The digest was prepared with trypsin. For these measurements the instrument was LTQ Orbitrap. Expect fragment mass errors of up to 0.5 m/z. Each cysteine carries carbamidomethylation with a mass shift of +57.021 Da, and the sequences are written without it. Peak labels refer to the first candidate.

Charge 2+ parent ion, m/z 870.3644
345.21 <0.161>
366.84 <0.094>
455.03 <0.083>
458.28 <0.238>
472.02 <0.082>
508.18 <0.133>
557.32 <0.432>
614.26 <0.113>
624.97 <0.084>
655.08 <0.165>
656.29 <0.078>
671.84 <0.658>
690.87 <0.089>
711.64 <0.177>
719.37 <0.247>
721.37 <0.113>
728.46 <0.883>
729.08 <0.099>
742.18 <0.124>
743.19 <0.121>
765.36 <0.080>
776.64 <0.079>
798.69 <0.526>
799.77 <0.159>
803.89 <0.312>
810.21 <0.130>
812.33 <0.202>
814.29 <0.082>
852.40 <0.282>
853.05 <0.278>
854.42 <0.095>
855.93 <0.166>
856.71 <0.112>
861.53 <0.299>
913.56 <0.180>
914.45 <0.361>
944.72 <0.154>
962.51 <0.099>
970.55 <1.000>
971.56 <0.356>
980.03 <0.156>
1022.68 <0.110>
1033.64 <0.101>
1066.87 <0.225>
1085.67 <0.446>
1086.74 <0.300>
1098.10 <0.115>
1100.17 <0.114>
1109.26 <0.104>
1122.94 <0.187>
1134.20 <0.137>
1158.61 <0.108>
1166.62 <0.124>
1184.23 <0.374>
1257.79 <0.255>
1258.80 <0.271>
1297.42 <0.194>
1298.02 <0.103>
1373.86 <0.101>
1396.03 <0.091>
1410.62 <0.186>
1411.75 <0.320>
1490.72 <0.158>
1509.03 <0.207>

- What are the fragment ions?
  345.21 -> y3, 455.03 -> a4, 458.28 -> y4, 557.32 -> y5 or b6-H3PO4, 614.26 -> y6, 655.08 -> b6, 728.46 -> y8, 742.18 -> a7, 861.53 -> precursor-H2O++, 913.56 -> y11, 914.45 -> b11-H3PO4, 970.55 -> y12, 971.56 -> y12 isotope, 1085.67 -> y13, 1086.74 -> y13 isotope, 1257.79 -> y15, 1410.62 -> b17-H3PO4, 1490.72 -> b17-H2O

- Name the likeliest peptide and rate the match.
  {"AES(ph)DGDDGGGAGGGVLLGR": 0.99}

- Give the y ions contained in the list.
  y3, y4, y6, y8, y11, y12, y13 and y15.